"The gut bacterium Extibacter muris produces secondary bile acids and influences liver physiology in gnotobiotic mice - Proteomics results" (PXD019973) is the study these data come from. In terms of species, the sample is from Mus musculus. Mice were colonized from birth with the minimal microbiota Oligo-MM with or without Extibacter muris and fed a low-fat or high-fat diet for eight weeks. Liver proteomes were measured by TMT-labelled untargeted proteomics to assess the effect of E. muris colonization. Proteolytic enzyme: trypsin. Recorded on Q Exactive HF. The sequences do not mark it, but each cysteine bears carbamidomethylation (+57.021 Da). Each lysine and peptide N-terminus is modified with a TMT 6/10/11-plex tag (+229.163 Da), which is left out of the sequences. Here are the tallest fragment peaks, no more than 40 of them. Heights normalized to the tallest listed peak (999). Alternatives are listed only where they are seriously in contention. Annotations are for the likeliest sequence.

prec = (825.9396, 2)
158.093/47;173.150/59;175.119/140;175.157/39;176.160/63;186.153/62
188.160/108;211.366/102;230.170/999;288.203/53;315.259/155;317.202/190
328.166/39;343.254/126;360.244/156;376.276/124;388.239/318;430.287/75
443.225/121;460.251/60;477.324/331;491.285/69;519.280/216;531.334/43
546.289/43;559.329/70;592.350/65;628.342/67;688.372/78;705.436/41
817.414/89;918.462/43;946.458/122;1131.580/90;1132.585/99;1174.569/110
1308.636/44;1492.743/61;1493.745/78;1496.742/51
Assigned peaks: 230.170: tag ion | 477.324: y2 | 315.259: a1 | 343.254: b1 | 376.276: y1 | 946.458: b6 | 1174.569: b8 | 817.414: b5 | 688.372: b4 | 430.287: b2 | 559.329: b3 | 592.350: y3 | 1308.636: y9 | 531.334: a3 | 918.462: a6 | 705.436: y4
Possible peptides:
  ISEEEELDTK (high, 90%)
PTMs: only the fixed ones
Formula: C65[13C]8H121N13[15N]2O27
Theoretical neutral mass: 1649.8765 Da
Precursor error: -7.2 ppm
Intensity explained: 52%
Cleavages seen: 9 of 9
Protein: Astrocytic phosphoprotein PEA-15 (Pea15, Q62048)
Protein positions: 89-98
Species: Mus musculus
Stretches of unproven order: none